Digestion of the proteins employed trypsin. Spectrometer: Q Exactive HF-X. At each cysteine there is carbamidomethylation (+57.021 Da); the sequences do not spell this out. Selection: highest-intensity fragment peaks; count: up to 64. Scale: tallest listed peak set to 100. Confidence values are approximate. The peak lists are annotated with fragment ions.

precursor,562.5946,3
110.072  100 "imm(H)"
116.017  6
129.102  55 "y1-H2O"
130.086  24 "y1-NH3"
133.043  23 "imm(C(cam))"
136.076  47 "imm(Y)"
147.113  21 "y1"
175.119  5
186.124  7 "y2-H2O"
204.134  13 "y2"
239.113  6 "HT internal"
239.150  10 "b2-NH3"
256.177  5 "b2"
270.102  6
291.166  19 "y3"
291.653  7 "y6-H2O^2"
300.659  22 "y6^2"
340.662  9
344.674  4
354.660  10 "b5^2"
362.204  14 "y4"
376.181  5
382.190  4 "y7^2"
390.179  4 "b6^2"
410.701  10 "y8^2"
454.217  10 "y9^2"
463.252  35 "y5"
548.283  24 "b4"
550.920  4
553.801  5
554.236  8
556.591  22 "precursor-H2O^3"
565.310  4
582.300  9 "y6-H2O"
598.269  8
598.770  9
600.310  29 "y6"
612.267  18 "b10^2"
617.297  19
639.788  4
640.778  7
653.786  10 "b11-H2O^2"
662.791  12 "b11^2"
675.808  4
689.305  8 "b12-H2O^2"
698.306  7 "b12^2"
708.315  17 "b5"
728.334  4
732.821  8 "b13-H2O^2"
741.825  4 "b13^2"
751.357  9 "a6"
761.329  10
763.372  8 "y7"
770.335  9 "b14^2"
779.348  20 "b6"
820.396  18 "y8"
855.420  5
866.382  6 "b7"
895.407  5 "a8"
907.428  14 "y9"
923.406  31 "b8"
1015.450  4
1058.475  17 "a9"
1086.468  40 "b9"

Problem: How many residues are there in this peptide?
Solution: Peptide length = 15 residues.

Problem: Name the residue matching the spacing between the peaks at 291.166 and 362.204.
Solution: Peak-to-peak difference 71.038; matches alanine (A), residue mass 71.037.

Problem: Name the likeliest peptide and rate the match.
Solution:
1. VRYECASGYHTASGK 0.99

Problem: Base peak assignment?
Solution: The m/z 110.072 peak is imm(H), meaning the immonium ion of histidine.